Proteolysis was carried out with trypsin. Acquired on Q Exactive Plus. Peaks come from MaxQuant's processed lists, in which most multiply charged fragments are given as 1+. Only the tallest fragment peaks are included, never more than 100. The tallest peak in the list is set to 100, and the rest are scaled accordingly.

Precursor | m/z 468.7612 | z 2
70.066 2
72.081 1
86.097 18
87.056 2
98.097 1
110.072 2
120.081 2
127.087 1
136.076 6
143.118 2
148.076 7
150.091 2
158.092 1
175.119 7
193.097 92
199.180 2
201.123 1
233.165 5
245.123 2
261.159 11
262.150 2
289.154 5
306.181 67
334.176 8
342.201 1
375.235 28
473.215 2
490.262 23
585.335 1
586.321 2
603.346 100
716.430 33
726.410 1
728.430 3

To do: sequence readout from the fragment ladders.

Precursor m/z 468.7612, charge 2+, neutral mass 935.508 Da.

y series, read from the C-terminus, beginning at water plus a proton (19.018):
y1 175.119: +156.101 = R
y2 262.150: +87.031 = S
y3 375.235: +113.085 = L/I
y4 490.262: +115.027 = D
y5 603.346: +113.084 = L/I
y6 716.430: +113.084 = L/I
Between the last y ion and the whole peptide (MH+): 220.09 = Y with the terminal +57.02

The matched peptide is (cam)-YLLDLSR, calculated mass 935.508 Da. The steps do not tell L from I, so the letters chosen there are not shown by the ladders.

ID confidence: 85%
Matched peaks: y1 = 175.12; y2 = 262.15; y3 = 375.24; y4 = 490.26; y5 = 603.35; y6 = 716.43; b2 = 334.18; y1-NH3 = 158.09; y2-NH3 = 245.12; y5-H2O = 585.34; y5-NH3 = 586.32; a1 = 193.10; a2 = 306.18; internal LS = 201.12; internal LLD = 342.20; L/I immonium = 86.10; Y immonium = 136.08